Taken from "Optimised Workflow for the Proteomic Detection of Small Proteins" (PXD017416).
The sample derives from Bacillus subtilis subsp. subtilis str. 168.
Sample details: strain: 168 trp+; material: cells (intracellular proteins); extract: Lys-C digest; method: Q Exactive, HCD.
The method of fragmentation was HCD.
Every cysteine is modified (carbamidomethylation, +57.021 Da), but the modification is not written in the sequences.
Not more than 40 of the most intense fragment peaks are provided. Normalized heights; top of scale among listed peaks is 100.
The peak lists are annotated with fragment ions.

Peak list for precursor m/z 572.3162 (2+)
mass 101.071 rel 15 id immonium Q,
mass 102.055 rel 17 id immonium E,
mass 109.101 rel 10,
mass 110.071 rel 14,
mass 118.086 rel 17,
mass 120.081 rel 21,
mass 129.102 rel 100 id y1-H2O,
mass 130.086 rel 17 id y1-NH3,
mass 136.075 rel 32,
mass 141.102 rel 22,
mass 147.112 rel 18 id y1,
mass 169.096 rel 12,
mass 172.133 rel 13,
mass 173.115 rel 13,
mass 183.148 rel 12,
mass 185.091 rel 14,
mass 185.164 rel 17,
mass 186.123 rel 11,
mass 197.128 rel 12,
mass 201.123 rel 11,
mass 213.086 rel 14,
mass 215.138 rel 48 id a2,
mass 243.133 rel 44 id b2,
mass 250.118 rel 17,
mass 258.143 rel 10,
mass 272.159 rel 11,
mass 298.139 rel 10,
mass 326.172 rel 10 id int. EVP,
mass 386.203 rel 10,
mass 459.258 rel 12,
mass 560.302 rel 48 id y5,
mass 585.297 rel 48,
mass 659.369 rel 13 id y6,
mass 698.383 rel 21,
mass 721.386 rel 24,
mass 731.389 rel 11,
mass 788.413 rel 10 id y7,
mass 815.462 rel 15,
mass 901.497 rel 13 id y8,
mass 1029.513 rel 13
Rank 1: IEIEVPSQTK, probability 0.99
PTMs: none | Monoisotopic mass: 1142.6183 Da | Mass error: -0.4 ppm | Explained intensity: 44% | From protein: Large ribosomal subunit protein uL6 (rplF, P46898) | Location: 122-131 | Order not fixed by the main ion series: I1-E2, P6-T9